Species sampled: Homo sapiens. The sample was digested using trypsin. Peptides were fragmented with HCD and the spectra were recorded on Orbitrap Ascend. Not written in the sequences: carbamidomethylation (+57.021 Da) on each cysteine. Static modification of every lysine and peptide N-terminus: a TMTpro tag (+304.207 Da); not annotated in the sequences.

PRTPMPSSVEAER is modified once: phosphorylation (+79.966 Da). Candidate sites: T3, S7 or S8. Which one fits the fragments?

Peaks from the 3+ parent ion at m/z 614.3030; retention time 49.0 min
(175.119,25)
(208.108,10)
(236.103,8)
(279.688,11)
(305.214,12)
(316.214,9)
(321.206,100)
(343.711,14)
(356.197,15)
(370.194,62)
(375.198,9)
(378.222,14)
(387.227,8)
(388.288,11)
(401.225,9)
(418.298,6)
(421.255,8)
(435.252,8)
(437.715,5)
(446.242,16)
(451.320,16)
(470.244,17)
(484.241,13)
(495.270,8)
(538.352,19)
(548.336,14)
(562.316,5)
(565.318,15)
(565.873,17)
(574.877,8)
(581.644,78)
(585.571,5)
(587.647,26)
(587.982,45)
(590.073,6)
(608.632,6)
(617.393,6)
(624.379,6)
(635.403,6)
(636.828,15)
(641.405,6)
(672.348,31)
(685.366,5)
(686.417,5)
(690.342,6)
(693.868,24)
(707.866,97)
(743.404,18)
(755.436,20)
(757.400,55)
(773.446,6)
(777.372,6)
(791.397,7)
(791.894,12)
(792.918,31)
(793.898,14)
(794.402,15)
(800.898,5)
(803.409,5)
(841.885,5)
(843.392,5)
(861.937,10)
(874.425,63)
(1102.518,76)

Localization to T3 is in line with b3(2+) at 370.194, y8 at 874.425 and y10 at 1102.518; localization to S7 is not. Judged by b3(2+) at 370.194, y8 at 874.425 and y10 at 1102.518, the fit is to T3 and not to S8. The peptide is PRT(ph)PMPSSVEAER; the site is T3.

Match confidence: very strong
Explained peaks: 321.206 is b3-98(2+); 581.644 is precursor-98(3+); 1102.518 is y10; 874.425 is y8; 370.194 is b3(2+); 175.119 is y1; 484.241 is b5(2+); 305.214 is tag ion; 279.688 is b2(2+); 375.198 is y3; 435.252 is b5-98(2+); 641.405 is b3-98; 608.632 is precursor-17(3+); 690.342 is y6; 777.372 is y7; 437.715 is y8(2+)